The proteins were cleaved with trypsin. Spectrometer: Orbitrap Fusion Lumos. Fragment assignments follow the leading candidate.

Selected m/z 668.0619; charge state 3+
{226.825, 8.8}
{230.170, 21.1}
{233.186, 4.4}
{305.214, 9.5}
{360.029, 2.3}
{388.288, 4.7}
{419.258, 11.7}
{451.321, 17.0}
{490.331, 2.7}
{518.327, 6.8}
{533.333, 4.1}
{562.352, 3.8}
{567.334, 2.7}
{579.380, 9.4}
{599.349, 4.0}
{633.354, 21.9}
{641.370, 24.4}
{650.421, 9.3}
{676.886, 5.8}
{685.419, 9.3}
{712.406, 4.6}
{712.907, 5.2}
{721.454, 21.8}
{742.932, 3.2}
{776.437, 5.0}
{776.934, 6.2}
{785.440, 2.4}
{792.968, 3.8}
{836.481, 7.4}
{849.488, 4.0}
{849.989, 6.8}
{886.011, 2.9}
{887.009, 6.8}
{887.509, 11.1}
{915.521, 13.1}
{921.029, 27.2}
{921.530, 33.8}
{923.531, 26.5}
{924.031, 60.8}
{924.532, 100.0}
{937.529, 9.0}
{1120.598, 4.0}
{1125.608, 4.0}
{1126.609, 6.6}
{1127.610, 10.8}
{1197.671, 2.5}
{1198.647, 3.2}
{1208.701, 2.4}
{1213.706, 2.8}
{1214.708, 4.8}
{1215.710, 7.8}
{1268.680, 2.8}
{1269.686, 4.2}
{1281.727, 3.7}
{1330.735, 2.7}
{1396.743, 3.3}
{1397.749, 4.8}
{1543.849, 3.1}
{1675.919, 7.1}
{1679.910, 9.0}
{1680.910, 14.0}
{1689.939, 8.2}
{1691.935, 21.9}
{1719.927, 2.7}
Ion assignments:
- 451.321: y1
- 579.380: y2
- 650.421: y3
- 721.454: y4
- 836.481: y5
- 937.529: y6
- 685.419: y7 2+
- 742.932: y8 2+
- 419.258: b1
- 518.327: b2
- 633.354: b3
- 533.333: b4 2+
- 1281.727: b6
- 641.370: b6 2+
- 676.886: b7 2+
- 712.406: b8 2+
- 776.437: b9 2+
- 562.352: y2-NH3
- 490.331: a2
- 305.214: intact tag
- 712.907: b8 2+ 13C
- 776.934: b9 2+ 13C
Peptide: [+304.2071]-NVDK[+304.2071]TDAAQK[+304.2071] (confidence 0.99)
Measured neutral mass: 2001.164 Da | Order taken from the database: none